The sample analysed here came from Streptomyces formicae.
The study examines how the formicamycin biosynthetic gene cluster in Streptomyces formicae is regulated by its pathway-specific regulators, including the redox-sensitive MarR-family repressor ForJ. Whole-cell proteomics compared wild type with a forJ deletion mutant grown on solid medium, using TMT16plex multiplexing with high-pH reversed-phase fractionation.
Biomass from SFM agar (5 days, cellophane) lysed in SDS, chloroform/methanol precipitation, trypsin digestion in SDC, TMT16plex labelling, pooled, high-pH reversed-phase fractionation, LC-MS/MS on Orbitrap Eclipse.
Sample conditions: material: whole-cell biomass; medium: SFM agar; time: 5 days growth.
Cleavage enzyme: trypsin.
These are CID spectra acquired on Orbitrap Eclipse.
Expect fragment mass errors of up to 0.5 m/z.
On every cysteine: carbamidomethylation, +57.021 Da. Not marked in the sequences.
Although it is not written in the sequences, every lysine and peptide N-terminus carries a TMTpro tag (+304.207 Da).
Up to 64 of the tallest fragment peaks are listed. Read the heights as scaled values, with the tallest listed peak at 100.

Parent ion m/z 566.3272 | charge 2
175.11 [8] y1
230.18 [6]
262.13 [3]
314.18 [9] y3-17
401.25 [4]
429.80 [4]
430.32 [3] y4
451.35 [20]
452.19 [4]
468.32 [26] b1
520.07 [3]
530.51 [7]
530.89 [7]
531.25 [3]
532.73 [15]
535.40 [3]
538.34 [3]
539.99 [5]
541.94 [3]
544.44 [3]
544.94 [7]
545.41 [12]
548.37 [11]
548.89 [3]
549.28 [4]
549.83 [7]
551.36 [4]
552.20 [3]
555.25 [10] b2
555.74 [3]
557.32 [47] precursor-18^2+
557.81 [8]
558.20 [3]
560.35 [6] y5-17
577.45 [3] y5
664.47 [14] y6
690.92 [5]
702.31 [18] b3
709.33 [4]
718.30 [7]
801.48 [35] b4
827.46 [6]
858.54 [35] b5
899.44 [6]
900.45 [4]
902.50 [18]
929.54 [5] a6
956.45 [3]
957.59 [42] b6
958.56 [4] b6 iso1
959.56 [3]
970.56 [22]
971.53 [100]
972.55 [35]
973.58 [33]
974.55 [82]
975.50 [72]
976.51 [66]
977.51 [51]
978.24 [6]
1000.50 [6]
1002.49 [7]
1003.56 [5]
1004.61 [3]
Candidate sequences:
1) YSFVGVR (99%)
Mods: only the fixed ones
Monoisotopic mass: 1130.6409 Da
Error: -0.9 ppm
Matched intensity: 27%
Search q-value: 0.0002
Protein match: Anthranilate synthase component 1 (trpE, A0A291Q6D3)
Species: Streptomyces formicae
Observed mass: 1130.640 Da
Residues whose order the peaks leave open: none